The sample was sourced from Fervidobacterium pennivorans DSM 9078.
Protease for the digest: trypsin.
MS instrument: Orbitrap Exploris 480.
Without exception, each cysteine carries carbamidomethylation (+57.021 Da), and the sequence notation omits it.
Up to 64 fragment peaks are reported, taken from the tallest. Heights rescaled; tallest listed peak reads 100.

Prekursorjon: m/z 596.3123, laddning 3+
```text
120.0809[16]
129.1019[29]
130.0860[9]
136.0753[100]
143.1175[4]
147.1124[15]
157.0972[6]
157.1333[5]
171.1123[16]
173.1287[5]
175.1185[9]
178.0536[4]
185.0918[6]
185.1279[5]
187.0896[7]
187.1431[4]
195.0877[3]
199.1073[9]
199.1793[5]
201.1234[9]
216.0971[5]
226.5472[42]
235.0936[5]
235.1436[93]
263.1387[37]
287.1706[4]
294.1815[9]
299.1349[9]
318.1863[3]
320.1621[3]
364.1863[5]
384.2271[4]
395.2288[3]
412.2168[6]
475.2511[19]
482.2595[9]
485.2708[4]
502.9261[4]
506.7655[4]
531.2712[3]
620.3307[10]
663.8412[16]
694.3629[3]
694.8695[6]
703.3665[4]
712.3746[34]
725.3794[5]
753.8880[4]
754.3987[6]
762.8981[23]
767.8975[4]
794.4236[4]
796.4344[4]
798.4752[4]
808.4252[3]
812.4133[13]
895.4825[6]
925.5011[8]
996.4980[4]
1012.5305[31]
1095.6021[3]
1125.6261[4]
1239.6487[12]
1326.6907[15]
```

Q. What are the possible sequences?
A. YVTPSGGISLSKDSTFK
Confidence: 0.99

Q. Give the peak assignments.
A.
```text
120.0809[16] [Imm-F]
129.1019[29] [y1-H2O]
130.0860[9] [y1-NH3]
136.0753[100] [Imm-Y]
143.1175[4] [int(GI-CO)]
147.1124[15] [y1]
157.0972[6] [int(PS-CO)]
157.1333[5] [unknown]
171.1123[16] [int(GI)]
173.1287[5] [int(VT-CO)]
175.1185[9] [unknown]
178.0536[4] [unknown]
185.0918[6] [int(PS)]
185.1279[5] [unknown]
187.0896[7] [unknown]
187.1431[4] [unknown]
195.0877[3] [unknown]
199.1073[9] [int(TP)]
199.1793[5] [unknown]
201.1234[9] [int(VT)]
216.0971[5] [unknown]
226.5472[42] [unknown]
235.0936[5] [unknown]
235.1436[93] [a2]
263.1387[37] [b2]
287.1706[4] [unknown]
294.1815[9] [y2]
299.1349[9] [int(PSGG)]
318.1863[3] [unknown]
320.1621[3] [unknown]
364.1863[5] [b3]
384.2271[4] [unknown]
395.2288[3] [y3]
412.2168[6] [int(PSGGI)]
475.2511[19] [y14+++]
482.2595[9] [y4]
485.2708[4] [unknown]
502.9261[4] [unknown]
506.7655[4] [y9++]
531.2712[3] [unknown]
620.3307[10] [y12++]
663.8412[16] [y13++]
694.3629[3] [unknown]
694.8695[6] [unknown]
703.3665[4] [y14-H2O++]
712.3746[34] [y14++]
725.3794[5] [y6]
753.8880[4] [y15-H2O++]
754.3987[6] [unknown]
762.8981[23] [y15++]
767.8975[4] [unknown]
794.4236[4] [unknown]
796.4344[4] [unknown]
798.4752[4] [unknown]
808.4252[3] [unknown]
812.4133[13] [y7]
895.4825[6] [unknown]
925.5011[8] [y8]
996.4980[4] [unknown]
1012.5305[31] [y9]
1095.6021[3] [unknown]
1125.6261[4] [y10]
1239.6487[12] [y12]
1326.6907[15] [y13]
```